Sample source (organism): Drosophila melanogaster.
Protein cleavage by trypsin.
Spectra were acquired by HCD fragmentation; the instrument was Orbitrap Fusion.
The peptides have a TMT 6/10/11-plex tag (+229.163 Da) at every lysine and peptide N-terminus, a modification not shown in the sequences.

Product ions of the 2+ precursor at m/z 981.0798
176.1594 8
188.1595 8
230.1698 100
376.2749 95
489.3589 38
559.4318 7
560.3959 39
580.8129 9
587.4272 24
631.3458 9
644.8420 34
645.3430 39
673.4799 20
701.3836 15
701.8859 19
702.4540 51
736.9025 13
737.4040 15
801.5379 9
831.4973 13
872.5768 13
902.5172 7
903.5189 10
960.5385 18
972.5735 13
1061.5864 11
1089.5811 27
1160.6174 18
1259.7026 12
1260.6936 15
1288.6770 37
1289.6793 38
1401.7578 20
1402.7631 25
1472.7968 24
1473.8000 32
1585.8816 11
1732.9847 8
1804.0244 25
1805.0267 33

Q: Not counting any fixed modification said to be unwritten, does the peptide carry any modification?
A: Negative.

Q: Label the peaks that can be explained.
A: 230.1698 = tag ion, 376.2749 = y1+, 702.4540 = b2+, 560.3959 = y3+, 645.3430 = b7++ isotope, 489.3589 = y2+, 1289.6793 = b7+ isotope, 1288.6770 = b7+, 644.8420 = b7++, 1473.8000 = b9+ isotope, 1089.5811 = b5+, 1402.7631 = b8+ isotope, 1472.7968 = b9+, 587.4272 = b1+, 1401.7578 = b8+, 673.4799 = y4+, 701.8859 = b8++ isotope, 960.5385 = b4+, 1160.6174 = b6+, 737.4040 = b9++ isotope, 701.3836 = b8++, 736.9025 = b9++, 831.4973 = b3+, 872.5768 = y6+, 972.5735 = p-NH3++, 1259.7026 = y9+, 1585.8816 = b10+, 1061.5864 = a5+, 801.5379 = y5+, 580.8129 = b6++, 559.4318 = a1+

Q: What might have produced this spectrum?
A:
- KDEEEAQLAIK (high, 99%)

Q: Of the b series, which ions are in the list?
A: b1, b2, b3, b4, b5, b6, b7, b8, b9 and b10.